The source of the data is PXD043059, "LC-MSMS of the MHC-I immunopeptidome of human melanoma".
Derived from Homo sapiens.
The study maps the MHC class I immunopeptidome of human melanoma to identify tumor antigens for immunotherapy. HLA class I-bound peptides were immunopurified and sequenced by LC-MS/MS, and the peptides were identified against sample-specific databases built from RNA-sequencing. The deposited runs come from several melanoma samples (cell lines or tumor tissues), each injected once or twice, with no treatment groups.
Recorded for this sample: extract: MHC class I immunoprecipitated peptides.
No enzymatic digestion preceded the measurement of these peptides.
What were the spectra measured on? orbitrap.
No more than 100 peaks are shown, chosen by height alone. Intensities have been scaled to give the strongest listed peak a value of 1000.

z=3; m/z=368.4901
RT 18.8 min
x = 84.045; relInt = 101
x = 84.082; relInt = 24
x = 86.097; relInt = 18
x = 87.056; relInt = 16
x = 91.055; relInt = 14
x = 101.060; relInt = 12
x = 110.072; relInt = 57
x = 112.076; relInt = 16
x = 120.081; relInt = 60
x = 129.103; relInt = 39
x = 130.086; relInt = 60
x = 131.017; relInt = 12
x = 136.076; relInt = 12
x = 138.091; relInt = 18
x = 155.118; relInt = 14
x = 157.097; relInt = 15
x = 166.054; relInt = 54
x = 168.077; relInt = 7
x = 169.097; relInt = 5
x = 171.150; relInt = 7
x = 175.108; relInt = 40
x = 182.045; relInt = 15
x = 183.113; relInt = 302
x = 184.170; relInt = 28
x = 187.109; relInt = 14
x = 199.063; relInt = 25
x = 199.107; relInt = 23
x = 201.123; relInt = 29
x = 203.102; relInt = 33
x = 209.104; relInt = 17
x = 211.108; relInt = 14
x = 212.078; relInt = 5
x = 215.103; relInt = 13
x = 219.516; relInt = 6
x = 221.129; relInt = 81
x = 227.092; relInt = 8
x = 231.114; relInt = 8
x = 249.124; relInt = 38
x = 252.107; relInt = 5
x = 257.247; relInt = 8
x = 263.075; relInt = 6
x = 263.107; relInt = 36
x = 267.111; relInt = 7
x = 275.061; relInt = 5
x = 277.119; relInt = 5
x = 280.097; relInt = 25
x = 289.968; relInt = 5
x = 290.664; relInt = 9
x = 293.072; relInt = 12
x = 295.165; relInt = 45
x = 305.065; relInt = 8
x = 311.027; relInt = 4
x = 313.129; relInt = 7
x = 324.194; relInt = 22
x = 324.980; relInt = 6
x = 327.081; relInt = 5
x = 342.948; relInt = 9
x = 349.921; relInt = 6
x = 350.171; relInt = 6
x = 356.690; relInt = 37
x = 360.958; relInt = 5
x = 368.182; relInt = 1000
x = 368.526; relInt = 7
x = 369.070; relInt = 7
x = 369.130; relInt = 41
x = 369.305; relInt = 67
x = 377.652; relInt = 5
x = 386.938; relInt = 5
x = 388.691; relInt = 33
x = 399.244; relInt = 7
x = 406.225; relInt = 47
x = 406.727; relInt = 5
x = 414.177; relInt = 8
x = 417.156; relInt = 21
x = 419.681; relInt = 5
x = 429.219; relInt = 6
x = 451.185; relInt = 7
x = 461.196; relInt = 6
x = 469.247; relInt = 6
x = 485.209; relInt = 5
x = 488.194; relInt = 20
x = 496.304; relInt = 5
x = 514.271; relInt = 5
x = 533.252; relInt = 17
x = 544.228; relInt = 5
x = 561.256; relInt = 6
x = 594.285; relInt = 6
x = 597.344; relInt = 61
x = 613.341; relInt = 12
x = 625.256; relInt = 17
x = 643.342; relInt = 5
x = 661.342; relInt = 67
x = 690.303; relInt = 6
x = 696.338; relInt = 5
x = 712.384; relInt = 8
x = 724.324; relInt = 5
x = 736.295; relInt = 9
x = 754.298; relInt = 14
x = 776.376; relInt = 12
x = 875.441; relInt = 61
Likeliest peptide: TTFEHAHNM[Oxidation] (prob. 0.99)
Elemental formula: C46H66N14O16S
Matched intensity: 16%
Cleavages seen: 7 of 8
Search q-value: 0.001
Fragment assignments: E-H2O immonium = 84.045, N immonium = 87.056, H immonium = 110.072, F immonium = 120.081, y1 = 166.054, a2 = 175.108, b2 = 203.102, y2-NH3 = 263.075, y2 = 280.097, y5++ = 313.129, b3 = 350.171, y6++ = 377.652, y3 = 417.156, y7++ = 451.185, b4-H2O = 461.196, y4 = 488.194, y5-CH4SO = 561.256, y5 = 625.256, y6-H2O = 736.295, y6 = 754.298